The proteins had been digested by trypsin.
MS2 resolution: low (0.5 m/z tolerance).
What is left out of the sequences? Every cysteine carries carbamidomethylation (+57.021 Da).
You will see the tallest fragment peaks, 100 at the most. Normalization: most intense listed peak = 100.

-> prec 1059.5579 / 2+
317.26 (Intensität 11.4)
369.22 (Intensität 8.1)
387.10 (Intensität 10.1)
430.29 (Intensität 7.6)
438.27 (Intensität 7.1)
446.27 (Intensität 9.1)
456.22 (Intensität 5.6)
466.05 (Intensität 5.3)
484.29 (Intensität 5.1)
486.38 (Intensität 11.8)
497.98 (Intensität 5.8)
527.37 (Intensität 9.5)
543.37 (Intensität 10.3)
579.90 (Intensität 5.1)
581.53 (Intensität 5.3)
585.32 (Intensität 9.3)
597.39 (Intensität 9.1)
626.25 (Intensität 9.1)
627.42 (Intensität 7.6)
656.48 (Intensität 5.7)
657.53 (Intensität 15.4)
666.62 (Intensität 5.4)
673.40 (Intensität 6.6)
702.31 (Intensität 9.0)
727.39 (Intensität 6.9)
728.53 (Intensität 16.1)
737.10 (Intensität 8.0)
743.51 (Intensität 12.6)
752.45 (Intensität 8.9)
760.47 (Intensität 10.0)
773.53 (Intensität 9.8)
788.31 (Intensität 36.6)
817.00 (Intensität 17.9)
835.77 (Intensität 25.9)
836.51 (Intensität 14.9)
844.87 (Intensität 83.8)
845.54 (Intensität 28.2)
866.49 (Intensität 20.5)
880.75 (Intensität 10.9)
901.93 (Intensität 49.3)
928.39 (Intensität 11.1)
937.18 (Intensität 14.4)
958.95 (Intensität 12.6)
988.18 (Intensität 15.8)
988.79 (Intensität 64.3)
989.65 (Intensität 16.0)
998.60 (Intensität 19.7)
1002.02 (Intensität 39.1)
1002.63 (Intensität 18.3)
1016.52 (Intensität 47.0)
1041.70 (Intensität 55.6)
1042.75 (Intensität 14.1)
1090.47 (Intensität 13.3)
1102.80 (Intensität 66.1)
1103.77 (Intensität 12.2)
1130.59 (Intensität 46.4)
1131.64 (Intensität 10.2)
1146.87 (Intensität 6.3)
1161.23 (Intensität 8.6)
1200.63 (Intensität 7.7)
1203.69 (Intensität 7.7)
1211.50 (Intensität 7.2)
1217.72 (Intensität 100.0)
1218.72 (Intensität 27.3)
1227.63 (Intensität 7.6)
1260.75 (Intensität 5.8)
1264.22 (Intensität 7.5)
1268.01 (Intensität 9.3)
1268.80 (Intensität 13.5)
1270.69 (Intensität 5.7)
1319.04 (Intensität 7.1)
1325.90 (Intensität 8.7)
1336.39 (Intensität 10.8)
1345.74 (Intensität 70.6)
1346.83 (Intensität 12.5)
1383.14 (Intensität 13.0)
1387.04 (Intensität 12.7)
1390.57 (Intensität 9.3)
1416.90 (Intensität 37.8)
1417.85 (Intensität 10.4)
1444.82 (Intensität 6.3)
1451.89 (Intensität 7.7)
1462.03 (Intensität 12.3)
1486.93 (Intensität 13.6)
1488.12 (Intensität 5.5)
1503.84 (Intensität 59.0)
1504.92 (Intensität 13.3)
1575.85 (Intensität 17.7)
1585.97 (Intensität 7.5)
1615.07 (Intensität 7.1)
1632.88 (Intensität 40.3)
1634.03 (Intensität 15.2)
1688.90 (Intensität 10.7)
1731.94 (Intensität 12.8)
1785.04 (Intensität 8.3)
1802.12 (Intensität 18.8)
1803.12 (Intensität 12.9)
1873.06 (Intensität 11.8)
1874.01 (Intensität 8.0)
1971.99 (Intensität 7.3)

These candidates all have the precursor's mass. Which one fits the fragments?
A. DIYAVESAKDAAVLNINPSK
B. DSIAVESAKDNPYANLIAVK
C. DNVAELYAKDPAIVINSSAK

Candidate B: DSIAVESAKDNPYANLIAVK.

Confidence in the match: 0.99
Annotation: {"1217.72": "y11", "844.87": "b16^2+", "1345.74": "y12", "1102.80": "y10", "988.79": "y9", "1503.84": "y14", "901.93": "y17^2+ or b17^2+", "1016.52": "b10", "1130.59": "b11", "1632.88": "y15", "1002.02": "y19^2+", "1416.90": "y13", "788.31": "b15^2+", "1218.72": "y11 M+1", "866.49": "y16^2+", "998.60": "b10-18", "1802.12": "b17", "817.00": "y15^2+", "1575.85": "b15", "728.53": "y7", "989.65": "y9 M+1", "657.53": "y6", "1634.03": "y15 M+1", "937.18": "b18^2+", "1486.93": "y14-17", "1504.92": "y14 M+1", "1731.94": "y16", "1346.83": "y12 M+1", "1103.77": "y10 M+1", "486.38": "b5", "1873.06": "b18", "317.26": "y3", "1688.90": "b16", "1417.85": "y13 M+1", "543.37": "y5", "1131.64": "b11 M+1", "387.10": "b4", "773.53": "b8", "1390.57": "b13", "597.39": "b6-18", "702.31": "b7", "752.45": "y14^2+", "1785.04": "y17-18 or b17-17", "369.22": "b4-18", "1874.01": "b18 M+1", "1200.63": "y11-17", "430.29": "y4", "1227.63": "b12", "1971.99": "b19", "1615.07": "y15-18", "673.40": "y12^2+", "1444.82": "b14-17", "1488.12": "y14-17 M+1"}